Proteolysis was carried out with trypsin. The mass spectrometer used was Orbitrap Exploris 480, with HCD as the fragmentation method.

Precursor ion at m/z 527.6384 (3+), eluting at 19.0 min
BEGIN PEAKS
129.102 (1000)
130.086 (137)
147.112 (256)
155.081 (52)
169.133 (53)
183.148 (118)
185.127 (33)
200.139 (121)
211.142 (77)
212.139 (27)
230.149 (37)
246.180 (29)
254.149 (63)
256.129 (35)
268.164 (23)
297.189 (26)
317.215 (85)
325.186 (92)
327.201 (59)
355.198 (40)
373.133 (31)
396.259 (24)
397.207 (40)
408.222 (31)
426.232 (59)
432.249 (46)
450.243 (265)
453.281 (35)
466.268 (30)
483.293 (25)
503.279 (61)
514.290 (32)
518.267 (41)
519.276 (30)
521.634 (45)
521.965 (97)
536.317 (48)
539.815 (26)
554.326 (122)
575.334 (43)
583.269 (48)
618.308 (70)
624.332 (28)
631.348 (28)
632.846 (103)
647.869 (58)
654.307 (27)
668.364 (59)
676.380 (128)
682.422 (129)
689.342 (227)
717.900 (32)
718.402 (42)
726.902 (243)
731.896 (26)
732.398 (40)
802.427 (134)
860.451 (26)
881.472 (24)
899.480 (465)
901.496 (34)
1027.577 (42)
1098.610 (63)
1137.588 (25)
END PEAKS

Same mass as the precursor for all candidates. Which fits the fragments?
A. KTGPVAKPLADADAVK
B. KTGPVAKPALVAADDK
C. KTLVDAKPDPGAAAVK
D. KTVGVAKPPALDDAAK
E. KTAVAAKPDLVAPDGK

A. Matches among the b and y ions: 25 for A, 16 for B, 9 for C, 5 for D and 5 for E.

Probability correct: 0.99
Ion assignments: 129.102 -> y1-18 | 130.086 -> y1-17 | 147.112 -> y1 | 155.081 -> GP internal | 183.148 -> PL-28 internal | 185.127 -> LA internal | 200.139 -> AK internal | 211.142 -> PL internal | 212.139 -> b2-18 | 230.149 -> b2 | 246.180 -> y2 | 254.149 -> GPV internal | 256.129 -> TGP internal | 268.164 -> PVA internal | 297.189 -> AKP internal | 317.215 -> y3 | 325.186 -> GPVA internal | 355.198 -> TGPV internal | 373.133 -> ADAD internal | 396.259 -> PVAK internal | 397.207 -> PLAD internal | 432.249 -> y4 | 450.243 -> y9^2 | 466.268 -> b5-17 | 483.293 -> b5 | 503.279 -> y5 | 514.290 -> y10^2 | 521.634 -> prec-18^3 | 521.965 -> prec-17^3 | 536.317 -> b6-18 | 539.815 -> b11^2 | 554.326 -> b6 | 575.334 -> b12^2 | 583.269 -> PLADAD internal | 618.308 -> y6 | 624.332 -> b13-17^2 | 632.846 -> b13^2 | 647.869 -> y13^2 | 668.364 -> b14^2 | 676.380 -> y14^2 | 682.422 -> b7 | 689.342 -> y7 | 717.900 -> b15^2 | 718.402 -> b15^2 isotope | 726.902 -> y15^2 | 802.427 -> y8 | 881.472 -> y9-18 | 899.480 -> y9 | 1027.577 -> y10 | 1098.610 -> y11